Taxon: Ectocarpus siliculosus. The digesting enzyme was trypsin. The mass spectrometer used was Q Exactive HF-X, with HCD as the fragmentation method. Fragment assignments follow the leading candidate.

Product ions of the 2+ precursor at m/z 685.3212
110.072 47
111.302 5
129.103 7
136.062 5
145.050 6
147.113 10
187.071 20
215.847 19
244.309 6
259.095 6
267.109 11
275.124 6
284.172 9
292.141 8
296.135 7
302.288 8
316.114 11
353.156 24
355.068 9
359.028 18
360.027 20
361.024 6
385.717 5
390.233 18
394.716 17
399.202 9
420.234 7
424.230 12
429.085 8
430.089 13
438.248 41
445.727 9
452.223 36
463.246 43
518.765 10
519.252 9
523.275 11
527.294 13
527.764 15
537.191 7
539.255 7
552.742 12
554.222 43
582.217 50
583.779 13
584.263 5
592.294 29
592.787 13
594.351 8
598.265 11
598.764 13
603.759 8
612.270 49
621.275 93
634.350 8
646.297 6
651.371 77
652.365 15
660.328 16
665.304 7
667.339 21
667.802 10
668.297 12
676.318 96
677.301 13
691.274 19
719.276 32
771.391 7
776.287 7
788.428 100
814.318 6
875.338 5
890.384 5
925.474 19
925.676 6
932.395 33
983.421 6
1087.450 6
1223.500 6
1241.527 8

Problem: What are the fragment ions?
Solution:
- 110.07: H immonium
- 129.10: y1-H2O
- 147.11: y1
- 187.07: b2
- 259.10: internal EE
- 267.11: internal EH
- 275.12: internal HH
- 284.17: y2
- 292.14: internal PGH
- 316.11: b3
- 394.72: y7²⁺
- 420.23: y4-H2O
- 438.25: y4
- 463.25: y8²⁺
- 518.77: y9-H2O²⁺
- 519.25: y9-NH3²⁺
- 527.76: y9²⁺
- 554.22: a5
- 582.22: b5
- 583.78: y10-NH3²⁺
- 592.29: y10²⁺
- 594.35: y5
- 603.76: b11-NH3²⁺
- 612.27: b11²⁺
- 634.35: y6-NH3
- 651.37: y6
- 676.32: precursor-H2O²⁺
- 719.28: b6
- 771.39: y7-NH3
- 776.29: b7
- 788.43: y7
- 925.47: y8
- 932.40: b8

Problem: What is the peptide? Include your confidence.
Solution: GEEEHHGRPGHK (firm)